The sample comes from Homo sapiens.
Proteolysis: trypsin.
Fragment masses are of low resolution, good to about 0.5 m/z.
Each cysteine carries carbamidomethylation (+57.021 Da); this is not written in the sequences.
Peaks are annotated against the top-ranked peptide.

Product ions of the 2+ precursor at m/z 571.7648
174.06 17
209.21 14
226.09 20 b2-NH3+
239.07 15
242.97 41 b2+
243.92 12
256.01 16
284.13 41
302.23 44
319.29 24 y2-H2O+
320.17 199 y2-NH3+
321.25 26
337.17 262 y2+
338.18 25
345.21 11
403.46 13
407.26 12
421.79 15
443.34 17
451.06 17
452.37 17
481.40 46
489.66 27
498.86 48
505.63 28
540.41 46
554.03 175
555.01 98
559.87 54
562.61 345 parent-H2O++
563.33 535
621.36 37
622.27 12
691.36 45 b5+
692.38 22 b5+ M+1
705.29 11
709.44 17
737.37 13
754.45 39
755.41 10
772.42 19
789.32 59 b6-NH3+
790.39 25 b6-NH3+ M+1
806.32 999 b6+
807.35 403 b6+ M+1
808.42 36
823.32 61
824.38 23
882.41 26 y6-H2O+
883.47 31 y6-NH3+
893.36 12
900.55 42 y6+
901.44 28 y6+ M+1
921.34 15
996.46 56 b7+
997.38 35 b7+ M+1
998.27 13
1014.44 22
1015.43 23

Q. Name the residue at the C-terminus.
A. K = lysine.

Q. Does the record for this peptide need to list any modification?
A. Yes, this peptide carries oxidation to kynurenine on W7.

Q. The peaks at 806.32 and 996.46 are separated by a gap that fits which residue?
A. Taking the difference yields 190.14, in agreement with tryptophan (W) with oxidation to kynurenine, residue mass 190.07.

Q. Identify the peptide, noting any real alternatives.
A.
1) NQYREDW(+3.99)K, highly likely, 90%

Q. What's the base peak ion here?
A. The annotation at m/z 806.32 is b6+, which stands for the first 6 residues (NQYRED), charge 1+.

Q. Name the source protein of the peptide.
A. DNA topoisomerase 1 (TOP1, P11387), residues 459 to 466.

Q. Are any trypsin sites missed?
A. Yes: after R4 (1 in all).

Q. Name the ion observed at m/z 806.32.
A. Ion b6+ is the peak at m/z 806.32: the first 6 residues (NQYRED), charge 1+.